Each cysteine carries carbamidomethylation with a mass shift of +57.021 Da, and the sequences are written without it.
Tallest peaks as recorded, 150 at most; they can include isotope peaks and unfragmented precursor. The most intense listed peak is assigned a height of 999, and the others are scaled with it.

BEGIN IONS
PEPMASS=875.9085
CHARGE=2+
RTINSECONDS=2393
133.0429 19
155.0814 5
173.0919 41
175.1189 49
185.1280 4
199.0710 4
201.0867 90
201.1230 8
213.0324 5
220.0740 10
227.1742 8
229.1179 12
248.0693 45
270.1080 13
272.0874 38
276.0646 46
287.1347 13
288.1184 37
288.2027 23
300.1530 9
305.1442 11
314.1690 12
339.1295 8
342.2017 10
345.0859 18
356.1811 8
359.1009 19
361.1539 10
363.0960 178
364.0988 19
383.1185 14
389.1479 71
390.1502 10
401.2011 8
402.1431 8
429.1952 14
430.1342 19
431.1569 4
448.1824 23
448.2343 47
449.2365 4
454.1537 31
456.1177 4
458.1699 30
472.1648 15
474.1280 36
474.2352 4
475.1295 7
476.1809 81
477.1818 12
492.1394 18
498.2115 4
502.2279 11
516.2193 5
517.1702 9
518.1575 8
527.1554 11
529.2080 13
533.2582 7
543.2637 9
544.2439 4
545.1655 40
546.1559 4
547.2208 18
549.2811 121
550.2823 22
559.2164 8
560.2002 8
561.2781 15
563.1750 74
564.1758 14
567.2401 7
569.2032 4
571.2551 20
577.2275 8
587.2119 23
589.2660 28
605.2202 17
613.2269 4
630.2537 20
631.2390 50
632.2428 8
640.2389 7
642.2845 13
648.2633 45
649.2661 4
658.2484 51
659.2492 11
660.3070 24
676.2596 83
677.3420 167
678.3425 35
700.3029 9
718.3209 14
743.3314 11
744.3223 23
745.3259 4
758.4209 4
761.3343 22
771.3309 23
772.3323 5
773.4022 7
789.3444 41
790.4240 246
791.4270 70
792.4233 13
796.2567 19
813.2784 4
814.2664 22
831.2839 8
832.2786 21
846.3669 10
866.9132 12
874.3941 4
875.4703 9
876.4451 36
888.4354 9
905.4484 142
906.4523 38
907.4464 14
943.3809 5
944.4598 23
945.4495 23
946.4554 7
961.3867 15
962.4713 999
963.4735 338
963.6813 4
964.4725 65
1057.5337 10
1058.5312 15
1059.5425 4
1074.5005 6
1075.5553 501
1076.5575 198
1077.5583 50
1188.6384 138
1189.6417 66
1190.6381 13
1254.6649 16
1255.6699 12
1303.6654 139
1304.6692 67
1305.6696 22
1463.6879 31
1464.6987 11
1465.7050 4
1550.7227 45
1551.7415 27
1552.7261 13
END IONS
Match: AESCDLLGDIQTCIR (confidence 0.99)
Modifications: only the fixed ones
Cleavages seen: 13 of 14
Protein: Myb-binding protein 1A (MYBBP1A, Q9BQG0)
Protein positions: 611-625
Neutral mass: 1749.802 Da
Ions assigned:
| m/z | ion |
|---|---|
| 175.1189 | y(1) |
| 288.2027 | y(2) |
| 448.2343 | y(3) |
| 549.2811 | y(4) |
| 677.3420 | y(5) |
| 790.4240 | y(6) |
| 905.4484 | y(7) |
| 962.4713 | y(8) |
| 1075.5553 | y(9) |
| 1188.6384 | y(10) |
| 1303.6654 | y(11) |
| 1463.6879 | y(12) |
| 1550.7227 | y(13) |
| 201.0867 | b(2) |
| 288.1184 | b(3) |
| 563.1750 | b(5) |
| 676.2596 | b(6) |
| 789.3444 | b(7) |
| 846.3669 | b(8) |
| 961.3867 | b(9) |
| 660.3070 | y(5)-NH3 |
| 773.4022 | y(6)-NH3 |
| 944.4598 | y(8)-H2O |
| 945.4495 | y(8)-NH3 |
| 1058.5312 | y(9)-NH3 |
| 270.1080 | b(3)-H2O |
| 430.1342 | b(4)-H2O |
| 545.1655 | b(5)-H2O |
| 658.2484 | b(6)-H2O |
| 771.3309 | b(7)-H2O |
| 943.3809 | b(9)-H2O |
| 173.0919 | a(2) |
| 648.2633 | a(6) |
| 201.1230 | DL-CO internal |
| 220.0740 | SC-CO internal |
| 227.1742 | LL internal |
| 229.1179 | DL internal |
| 248.0693 | SC internal |
| 276.0646 | CD internal |
| 342.2017 | DLL internal |
| 345.0859 | SCD-H2O internal |
| 363.0960 | SCD internal |
| 389.1479 | CDL internal |
| 476.1809 | SCDL internal |
| 492.1394 | ESCD internal |
| 133.0429 | C(cam) immonium |
| 364.0988 | SCD internal 13C |
| 390.1502 | CDL internal 13C |
| 449.2365 | y(3) 13C |
| 477.1818 | SCDL internal 13C |
| 550.2823 | y(4) 13C |
| 564.1758 | b(5) 13C |
| 649.2661 | a(6) 13C |
| 659.2492 | b(6)-H2O 13C |
| 678.3425 | y(5) 13C |
| 772.3323 | b(7)-H2O 13C |
| 791.4270 | y(6) 13C |
| 792.4233 | y(6) 13C2 |
| 906.4523 | y(7) 13C |
| 946.4554 | y(8)-NH3 13C |
| 963.4735 | y(8) 13C |
| 964.4725 | y(8) 13C2 |
| 1059.5425 | y(9)-NH3 13C |
| 1076.5575 | y(9) 13C |
| 1077.5583 | y(9) 13C2 |
| 1189.6417 | y(10) 13C |
| 1190.6381 | y(10) 13C2 |
| 1304.6692 | y(11) 13C |
| 1305.6696 | y(11) 13C2 |
| 1464.6987 | y(12) 13C |
| 1465.7050 | y(12) 13C2 |

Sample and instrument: Sample source (organism): Homo sapiens. Sample details: run type: fraction series; strain: MHCC97H; material: cells; health: hepatocellular carcinoma; method: Q Exactive, data-dependent LC-MS/MS; fraction: fraction 4. The data were collected using HCD fragmentation.